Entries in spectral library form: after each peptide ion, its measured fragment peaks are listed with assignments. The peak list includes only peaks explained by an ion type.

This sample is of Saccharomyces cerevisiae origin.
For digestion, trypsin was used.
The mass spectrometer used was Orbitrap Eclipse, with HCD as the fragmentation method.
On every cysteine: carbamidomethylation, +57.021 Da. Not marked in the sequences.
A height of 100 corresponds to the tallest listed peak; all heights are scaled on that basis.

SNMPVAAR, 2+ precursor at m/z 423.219
[175.118, 51.6] <y1> / [202.081, 45.1] <b2> / [416.259, 22.7] <y4> / [513.314, 100.0] <y5> / [644.356, 19.0] <y6>
Conf.: 0.98

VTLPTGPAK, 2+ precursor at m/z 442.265
[173.128, 16.4] <a2> / [183.112, 19.8] <b2-H2O> / [201.123, 16.5] <b2> / [285.665, 15.3] <y6 2+> / [296.197, 10.6] <b3-H2O> / [315.203, 12.1] <y3> / [372.223, 19.5] <y4> / [473.272, 8.1] <y5> / [552.309, 8.0] <y6-H2O> / [570.323, 100.0] <y6>
[683.408, 36.6] <y7> / [784.453, 24.1] <y8>
Conf.: 0.99

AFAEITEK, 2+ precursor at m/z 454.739
[173.091, 2.9] <internal AE-CO> / [191.117, 84.2] <a2> / [197.128, 6.0] <internal IT-H2O> / [201.086, 7.1] <internal AE> / [215.138, 7.3] <internal IT> / [219.112, 23.2] <b2> / [243.133, 2.6] <internal EI> / [258.144, 10.0] <y2-H2O> / [276.155, 11.0] <y2> / [290.149, 3.5] <b3>
[314.171, 5.9] <internal AEI> / [348.158, 2.9] <internal FAE> / [377.202, 25.1] <y3> / [415.218, 7.1] <internal AEIT> / [472.276, 3.0] <y4-H2O> / [490.287, 18.2] <y4> / [601.316, 4.5] <y5-H2O> / [602.308, 3.5] <y5-NH3> / [619.329, 25.4] <y5> / [672.356, 4.4] <y6-H2O>
[690.366, 100.0] <y6> / [837.434, 9.1] <y7>
Conf.: 0.99